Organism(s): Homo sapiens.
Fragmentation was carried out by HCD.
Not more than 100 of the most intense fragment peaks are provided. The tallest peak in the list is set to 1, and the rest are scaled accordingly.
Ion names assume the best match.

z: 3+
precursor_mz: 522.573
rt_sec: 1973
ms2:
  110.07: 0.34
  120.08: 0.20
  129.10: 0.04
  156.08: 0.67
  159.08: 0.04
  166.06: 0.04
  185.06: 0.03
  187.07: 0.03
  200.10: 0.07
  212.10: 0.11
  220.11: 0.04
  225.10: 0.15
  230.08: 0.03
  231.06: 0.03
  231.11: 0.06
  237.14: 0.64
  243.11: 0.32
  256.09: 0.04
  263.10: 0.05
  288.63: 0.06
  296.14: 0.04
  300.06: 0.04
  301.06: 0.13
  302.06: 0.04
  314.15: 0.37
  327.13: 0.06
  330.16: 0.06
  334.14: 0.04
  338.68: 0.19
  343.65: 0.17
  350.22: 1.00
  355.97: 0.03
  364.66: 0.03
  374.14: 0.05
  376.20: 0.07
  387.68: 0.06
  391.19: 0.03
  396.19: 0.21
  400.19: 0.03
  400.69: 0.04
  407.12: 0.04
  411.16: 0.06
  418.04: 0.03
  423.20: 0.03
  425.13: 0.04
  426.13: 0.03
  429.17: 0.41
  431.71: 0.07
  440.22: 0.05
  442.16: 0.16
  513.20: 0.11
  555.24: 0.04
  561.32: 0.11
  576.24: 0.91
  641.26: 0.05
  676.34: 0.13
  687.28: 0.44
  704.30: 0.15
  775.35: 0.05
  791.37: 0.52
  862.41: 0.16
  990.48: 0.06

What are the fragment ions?
  156.08 y1
  243.11 y2
  314.15 y3
  429.17 y4
  576.24 y5
  288.63 y5^2
  704.30 y6
  775.35 y7
  237.14 b2
  350.22 b3
  561.32 b5
  676.34 b6
  338.68 b6^2
  791.37 b7
  396.19 b7^2
  862.41 b8
  431.71 b8^2
  225.10 y2-18
  296.14 y3-18
  411.16 y4-18
  687.28 y6-17
  343.65 y6-18^2
  330.16 b6-17^2
  387.68 b7-17^2
  423.20 b8-17^2
  159.08 internal AS
  187.07 internal DA
  200.10 internal AQ
  212.10 internal PN
  231.06 internal DD
  263.10 internal FD
  327.13 internal PND
  334.14 internal FDA
  440.22 internal IPND
  442.16 internal PNDD
  513.20 internal PNDDA
  641.26 internal PNDDAQ
  110.07 imm H
  120.08 imm F

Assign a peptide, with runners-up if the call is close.
VHIPNDDAQFDASH (0.99)

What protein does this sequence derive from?
Histone-binding protein RBBP7 (RBBP7, Q16576), residues 83 to 96.